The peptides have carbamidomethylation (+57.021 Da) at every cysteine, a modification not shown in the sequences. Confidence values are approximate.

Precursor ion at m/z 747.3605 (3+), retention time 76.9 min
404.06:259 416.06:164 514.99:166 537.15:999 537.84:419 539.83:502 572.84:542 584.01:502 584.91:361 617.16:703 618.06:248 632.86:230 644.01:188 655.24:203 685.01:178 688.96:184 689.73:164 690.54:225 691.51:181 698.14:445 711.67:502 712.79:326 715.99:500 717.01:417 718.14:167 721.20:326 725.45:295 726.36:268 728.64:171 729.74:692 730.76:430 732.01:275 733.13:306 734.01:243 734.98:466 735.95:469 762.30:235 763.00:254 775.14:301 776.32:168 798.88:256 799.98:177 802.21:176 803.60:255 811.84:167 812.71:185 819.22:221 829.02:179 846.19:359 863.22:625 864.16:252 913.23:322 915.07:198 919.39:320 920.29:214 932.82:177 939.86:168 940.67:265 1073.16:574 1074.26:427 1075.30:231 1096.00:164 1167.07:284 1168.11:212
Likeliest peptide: NSDVVEMASYAPLFVNVNDR, probability 99%
Mods: none
Calculated mass: 2239.0579 Da
Matched intensity: 39%
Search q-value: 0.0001
Order taken from the database: N1-V4, S9-Y10, N16-V17, N18-R20
Fragment matches: {"y3": 404.06, "b4": 416.06, "b5": 514.99, "y9++": 537.15, "y10++": 572.84, "b11++": 584.01, "y5": 617.16, "y5 isotope": 618.06, "b12++": 632.86, "b6": 644.01, "y12++ or y6-H2O": 698.14, "y13++": 733.13, "b14++": 763.00, "b7": 775.14, "b7 isotope": 776.32, "y14++": 798.88, "b15++": 812.71, "b8": 846.19, "y7": 863.22, "y7 isotope": 864.16, "y16++": 913.23, "b17++": 919.39}

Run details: The digest was prepared with trypsin. Ions fragmented via CID. The fragment scans are low resolution (about ±0.5 m/z).